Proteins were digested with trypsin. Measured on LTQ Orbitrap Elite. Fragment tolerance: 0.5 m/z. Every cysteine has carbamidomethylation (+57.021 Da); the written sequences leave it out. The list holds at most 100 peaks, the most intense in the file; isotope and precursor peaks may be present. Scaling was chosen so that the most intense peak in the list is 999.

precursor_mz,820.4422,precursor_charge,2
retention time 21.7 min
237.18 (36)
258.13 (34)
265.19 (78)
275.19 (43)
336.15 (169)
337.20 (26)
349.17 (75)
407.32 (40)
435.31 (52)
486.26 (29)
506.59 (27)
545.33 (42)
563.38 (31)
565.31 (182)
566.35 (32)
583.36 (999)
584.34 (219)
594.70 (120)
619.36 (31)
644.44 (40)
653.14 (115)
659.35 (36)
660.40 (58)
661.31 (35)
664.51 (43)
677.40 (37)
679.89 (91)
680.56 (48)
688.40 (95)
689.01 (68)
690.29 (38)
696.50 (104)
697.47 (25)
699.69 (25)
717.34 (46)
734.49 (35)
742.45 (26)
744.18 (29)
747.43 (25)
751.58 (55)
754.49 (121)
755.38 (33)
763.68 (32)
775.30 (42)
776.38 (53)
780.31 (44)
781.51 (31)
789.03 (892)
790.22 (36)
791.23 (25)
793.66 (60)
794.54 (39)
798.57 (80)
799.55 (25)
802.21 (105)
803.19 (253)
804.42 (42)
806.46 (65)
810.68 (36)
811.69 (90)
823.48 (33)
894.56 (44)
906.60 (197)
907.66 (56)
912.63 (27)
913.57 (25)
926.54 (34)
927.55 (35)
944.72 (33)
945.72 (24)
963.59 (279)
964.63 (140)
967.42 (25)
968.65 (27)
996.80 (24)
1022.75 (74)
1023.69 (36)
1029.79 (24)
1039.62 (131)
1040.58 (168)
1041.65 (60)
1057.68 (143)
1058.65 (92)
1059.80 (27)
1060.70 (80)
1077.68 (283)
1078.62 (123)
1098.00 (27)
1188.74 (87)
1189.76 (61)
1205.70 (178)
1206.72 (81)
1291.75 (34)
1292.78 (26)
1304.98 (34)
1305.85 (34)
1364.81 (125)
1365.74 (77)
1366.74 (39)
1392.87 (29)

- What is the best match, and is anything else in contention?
  TYAVQNGPLLPHTTK
How sure: very strong, 99%

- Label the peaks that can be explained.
  349.17 (y3) | 486.26 (y4) | 583.36 (y5) | 696.50 (y6) | 906.60 (y8) | 963.59 (y9) | 1077.68 (y10) | 1205.70 (y11) | 653.14 (y12++) | 265.19 (b2) | 336.15 (b3) | 435.31 (b4) | 563.38 (b5) | 677.40 (b6) | 734.49 (b7) | 1057.68 (b10) | 1291.75 (b12) | 1392.87 (b13) | 565.31 (y5-H2O) | 1060.70 (y10-NH3) | 1188.74 (y11-NH3) | 545.33 (b5-H2O) | 659.35 (b6-H2O) | 660.40 (b6-NH3) | 717.34 (b7-NH3) | 926.54 (b9-H2O) | 927.55 (b9-NH3) | 1039.62 (b10-H2O) | 1040.58 (b10-NH3) | 237.18 (a2) | 407.32 (a4) | 1364.81 (a13) | 811.69 (precursor-H2O++) | 584.34 (y5 isotope) | 697.47 (y6 isotope) | 907.66 (y8 isotope) | 964.63 (y9 isotope) | 1041.65 (b10-NH3 isotope) | 1058.65 (b10 isotope) | 1078.62 (y10 isotope) | 1189.76 (y11-NH3 isotope) | 1206.72 (y11 isotope) | 1292.78 (b12 isotope)